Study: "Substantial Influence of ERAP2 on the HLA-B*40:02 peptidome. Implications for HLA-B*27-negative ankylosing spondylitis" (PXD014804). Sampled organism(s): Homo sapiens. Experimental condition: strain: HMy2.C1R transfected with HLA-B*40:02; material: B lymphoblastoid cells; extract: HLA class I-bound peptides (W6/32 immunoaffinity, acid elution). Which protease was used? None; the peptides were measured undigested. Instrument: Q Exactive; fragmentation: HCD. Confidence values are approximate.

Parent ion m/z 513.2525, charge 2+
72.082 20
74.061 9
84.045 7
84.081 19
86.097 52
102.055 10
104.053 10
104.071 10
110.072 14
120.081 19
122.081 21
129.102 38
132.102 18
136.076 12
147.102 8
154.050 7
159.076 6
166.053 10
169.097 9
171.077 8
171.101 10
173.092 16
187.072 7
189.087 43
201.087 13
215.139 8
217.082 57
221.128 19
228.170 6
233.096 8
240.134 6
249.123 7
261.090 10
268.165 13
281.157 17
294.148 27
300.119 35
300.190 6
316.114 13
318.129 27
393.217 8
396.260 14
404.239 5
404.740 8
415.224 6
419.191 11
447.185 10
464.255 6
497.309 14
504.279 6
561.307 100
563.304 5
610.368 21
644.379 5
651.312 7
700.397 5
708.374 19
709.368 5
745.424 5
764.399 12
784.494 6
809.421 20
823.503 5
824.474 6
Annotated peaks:
72.082	imm V
74.061	imm T
84.045	imm E-H2O
84.081	imm K-NH3
102.055	imm E
104.053	imm M
120.081	imm F
166.053	y1
169.097	internal PA
189.087	a2
217.082	b2
221.128	internal TF-CO
228.170	internal VK
249.123	internal TF
268.165	internal PAV
281.157	y5^2+
294.148	y2
300.119	b3-H2O
318.129	b3
393.217	y3
396.260	internal PAVK
447.185	b4-H2O
464.255	y4
497.309	y5-CH4SO
561.307	y5
644.379	y6-CH4SO
708.374	y6
745.424	y7-CH4SO
809.421	y7
Candidates, best first:
  SETFPAVKM(ox) (very strong)
PTMs: oxidation on M9
Chemical formula: C45H72N10O15S
Calculated mass: 1024.4899 Da
Cleavages seen: 7 of 8
From protein: AP-4 complex subunit beta-1 (AP4B1, Q9Y6B7)
Taxon: Homo sapiens
Residues whose order the peaks leave open: S1-E2